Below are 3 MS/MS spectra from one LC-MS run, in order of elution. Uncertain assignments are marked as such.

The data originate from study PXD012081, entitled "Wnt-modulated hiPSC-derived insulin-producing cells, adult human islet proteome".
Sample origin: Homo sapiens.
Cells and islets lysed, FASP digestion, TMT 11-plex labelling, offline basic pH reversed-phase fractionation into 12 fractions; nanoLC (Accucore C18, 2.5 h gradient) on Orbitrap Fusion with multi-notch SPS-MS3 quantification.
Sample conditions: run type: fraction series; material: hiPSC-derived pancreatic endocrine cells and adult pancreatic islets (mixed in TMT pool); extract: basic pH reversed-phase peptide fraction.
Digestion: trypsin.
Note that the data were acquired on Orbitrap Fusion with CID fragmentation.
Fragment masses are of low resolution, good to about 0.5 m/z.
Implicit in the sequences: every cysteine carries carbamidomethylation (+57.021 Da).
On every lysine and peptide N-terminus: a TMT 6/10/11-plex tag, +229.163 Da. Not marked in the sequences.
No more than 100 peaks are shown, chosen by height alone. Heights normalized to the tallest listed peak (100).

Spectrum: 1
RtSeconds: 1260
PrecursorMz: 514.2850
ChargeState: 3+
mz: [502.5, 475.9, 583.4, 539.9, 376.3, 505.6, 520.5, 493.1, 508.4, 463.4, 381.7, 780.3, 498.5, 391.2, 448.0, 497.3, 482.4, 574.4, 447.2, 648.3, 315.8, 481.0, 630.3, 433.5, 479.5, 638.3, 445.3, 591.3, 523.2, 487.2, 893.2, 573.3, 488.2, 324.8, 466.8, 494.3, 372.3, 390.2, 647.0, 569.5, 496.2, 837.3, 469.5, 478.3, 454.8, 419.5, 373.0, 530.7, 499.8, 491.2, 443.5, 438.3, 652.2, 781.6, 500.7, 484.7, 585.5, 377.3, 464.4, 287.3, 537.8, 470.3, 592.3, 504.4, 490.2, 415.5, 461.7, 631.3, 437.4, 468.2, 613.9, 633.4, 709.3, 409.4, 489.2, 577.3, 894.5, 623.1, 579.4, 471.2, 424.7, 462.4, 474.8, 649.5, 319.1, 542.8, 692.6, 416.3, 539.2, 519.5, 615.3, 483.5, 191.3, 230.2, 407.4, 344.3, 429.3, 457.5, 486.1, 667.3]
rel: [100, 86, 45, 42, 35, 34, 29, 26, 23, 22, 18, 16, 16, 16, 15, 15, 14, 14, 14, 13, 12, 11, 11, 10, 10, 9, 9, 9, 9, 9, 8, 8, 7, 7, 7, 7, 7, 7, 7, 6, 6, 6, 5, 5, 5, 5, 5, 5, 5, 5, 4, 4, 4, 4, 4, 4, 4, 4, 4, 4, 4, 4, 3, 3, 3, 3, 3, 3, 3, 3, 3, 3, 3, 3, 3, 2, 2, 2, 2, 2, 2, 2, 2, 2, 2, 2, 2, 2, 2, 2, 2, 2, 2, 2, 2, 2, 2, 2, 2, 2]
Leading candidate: NTSTM(ox)IGAGSK
Chance of being right: 99%
Molecular formula: C58[13C]8H115N15[15N]2O22S; Error: -0.0 ppm; Share of listed intensity explained: 57%
Assigned peaks: 376.3 = y1; 463.4 = y2; 520.5 = y3; 591.3 = y4; 648.3 = y5; 505.6 = y8^2+; 633.4 = b4; 780.3 = b5; 447.2 = b6^2+; 475.9 = b7^2+; 539.9 = b9^2+; 583.4 = b10^2+; 315.8 = y5-H2O^2+; 502.5 = b8-H2O^2+; 381.7 = y6^2+ or b5-H2O^2+; 445.3 = b2 or y2-H2O; 574.4 = b10-H2O^2+ or y4-NH3; 508.4 = parent-H2O^3+; 377.3 = y1 isotope; 464.4 = y2 isotope; 592.3 = y4 isotope; 649.5 = y5 isotope

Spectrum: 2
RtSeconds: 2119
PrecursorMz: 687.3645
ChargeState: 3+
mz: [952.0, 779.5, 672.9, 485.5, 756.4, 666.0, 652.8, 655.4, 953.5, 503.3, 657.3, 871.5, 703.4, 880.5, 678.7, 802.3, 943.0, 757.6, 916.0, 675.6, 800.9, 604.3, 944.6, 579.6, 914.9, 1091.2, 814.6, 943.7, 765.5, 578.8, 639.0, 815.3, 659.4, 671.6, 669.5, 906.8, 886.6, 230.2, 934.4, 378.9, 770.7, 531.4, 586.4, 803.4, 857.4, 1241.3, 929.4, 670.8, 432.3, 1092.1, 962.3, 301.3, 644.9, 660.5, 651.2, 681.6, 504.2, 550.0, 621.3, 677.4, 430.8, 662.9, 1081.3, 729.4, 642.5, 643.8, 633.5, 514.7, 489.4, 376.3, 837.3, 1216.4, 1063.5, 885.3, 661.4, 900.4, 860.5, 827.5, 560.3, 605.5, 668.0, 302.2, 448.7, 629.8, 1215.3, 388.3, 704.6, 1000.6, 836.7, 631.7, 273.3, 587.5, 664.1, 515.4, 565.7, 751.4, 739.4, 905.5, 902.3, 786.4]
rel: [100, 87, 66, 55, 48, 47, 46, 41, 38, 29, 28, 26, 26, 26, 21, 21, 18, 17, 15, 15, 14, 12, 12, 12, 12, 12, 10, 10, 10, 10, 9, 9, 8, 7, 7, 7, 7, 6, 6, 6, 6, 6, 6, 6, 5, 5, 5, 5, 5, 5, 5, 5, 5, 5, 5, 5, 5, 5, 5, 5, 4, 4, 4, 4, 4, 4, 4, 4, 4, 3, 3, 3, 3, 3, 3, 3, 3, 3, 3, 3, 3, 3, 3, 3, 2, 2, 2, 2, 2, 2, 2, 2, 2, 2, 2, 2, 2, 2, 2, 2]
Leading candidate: ASDTVVCEGRPQVLSGR
Chance of being right: 99%
Molecular formula: C82[13C]4H147N26[15N]O29S; Error: +1.6 ppm; Share of listed intensity explained: 37%
Assigned peaks: 432.3 = y4; 531.4 = y5; 659.4 = y6; 756.4 = y7; 485.5 = y9^2+; 629.8 = y11^2+; 779.5 = y14^2+; 880.5 = y16^2+; 301.3 = b1; 388.3 = b2; 503.3 = b3; 604.3 = b4; 703.4 = b5; 652.8 = b10^2+; 765.5 = b12^2+; 914.9 = b15^2+; 739.4 = y7-NH3; 273.3 = a1; 871.5 = b14^2+ or y16-H2O^2+; 504.2 = b3 isotope; 757.6 = y7 isotope

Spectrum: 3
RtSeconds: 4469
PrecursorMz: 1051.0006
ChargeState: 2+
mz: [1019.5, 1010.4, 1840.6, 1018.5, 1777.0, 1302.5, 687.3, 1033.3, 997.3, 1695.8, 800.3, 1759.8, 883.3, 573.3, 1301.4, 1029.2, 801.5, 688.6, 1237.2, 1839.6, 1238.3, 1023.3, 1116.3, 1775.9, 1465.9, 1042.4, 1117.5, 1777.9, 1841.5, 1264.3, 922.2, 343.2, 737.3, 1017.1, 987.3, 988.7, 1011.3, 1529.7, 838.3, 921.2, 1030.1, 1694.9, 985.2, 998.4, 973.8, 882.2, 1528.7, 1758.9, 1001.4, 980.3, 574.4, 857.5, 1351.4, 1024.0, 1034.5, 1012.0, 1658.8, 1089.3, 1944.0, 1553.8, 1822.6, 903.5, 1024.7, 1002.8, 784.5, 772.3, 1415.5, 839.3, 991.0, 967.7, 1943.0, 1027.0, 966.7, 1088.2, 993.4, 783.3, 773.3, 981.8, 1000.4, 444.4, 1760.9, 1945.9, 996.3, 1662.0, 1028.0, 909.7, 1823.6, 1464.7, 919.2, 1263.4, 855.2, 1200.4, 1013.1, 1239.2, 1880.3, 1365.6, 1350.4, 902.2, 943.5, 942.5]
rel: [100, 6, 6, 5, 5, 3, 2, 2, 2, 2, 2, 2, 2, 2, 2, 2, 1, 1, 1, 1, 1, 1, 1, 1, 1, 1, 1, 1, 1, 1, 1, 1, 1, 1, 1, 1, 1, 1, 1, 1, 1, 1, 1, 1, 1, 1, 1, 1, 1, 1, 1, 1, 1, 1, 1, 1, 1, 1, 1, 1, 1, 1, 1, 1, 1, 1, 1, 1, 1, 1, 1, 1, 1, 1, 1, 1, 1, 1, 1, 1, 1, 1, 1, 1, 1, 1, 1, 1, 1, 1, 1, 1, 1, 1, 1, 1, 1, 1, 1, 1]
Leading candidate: ITENIGCVM(ox)TGMTADSR
Chance of being right: 50%
Runners-up: ITENIGCVMTGM(ox)TADSR (prob. 40%)
Assigned peaks for the leading candidate: no ion series assigned